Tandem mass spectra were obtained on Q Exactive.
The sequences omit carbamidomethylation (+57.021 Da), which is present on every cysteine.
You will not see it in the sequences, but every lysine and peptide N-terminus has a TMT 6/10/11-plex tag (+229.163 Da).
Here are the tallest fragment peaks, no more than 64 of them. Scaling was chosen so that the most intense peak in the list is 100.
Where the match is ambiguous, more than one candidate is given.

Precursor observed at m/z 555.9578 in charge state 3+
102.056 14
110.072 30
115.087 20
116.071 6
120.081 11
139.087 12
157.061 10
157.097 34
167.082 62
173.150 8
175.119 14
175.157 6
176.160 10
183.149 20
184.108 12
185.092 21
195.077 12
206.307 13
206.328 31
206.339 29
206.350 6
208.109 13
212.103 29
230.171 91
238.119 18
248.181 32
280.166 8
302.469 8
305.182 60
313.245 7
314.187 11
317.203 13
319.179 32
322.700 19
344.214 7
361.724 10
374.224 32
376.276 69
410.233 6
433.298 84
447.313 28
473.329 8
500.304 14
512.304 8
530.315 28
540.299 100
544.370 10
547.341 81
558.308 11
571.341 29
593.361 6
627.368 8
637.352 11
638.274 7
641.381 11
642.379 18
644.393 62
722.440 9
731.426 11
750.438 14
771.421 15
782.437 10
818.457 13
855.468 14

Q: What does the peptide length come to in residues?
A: 12 residues long.

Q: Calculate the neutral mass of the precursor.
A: By the relation M = (m/z − 1.00728) × 3, M is 1664.852 Da.

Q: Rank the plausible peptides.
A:
1. SGPS[Phospho]PLSSPNGK (almost certain)

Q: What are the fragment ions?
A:
m/z 540.299: b(4)-H3PO4
m/z 230.171: intact tag
m/z 433.298: y(2)
m/z 547.341: y(3)
m/z 376.276: y(1)
m/z 644.393: y(4)
m/z 374.224: b(2)
m/z 530.315: y(3)-NH3
m/z 322.700: y(4)^2
m/z 750.438: b(6)-H3PO4
m/z 317.203: b(1)
m/z 818.457: y(6)
m/z 637.352: b(5)-H3PO4
m/z 731.426: y(5)
m/z 314.187: y(4)-NH3^2
m/z 627.368: y(4)-NH3
m/z 638.274: b(4)

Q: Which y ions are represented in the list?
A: y1, y2, y3, y4, y5 and y6.

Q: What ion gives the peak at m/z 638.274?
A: Ion: b(4). m/z: 638.274. Corresponds to the first 4 residues (SGPS), charge 1+.

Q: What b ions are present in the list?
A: b1, b2 and b4.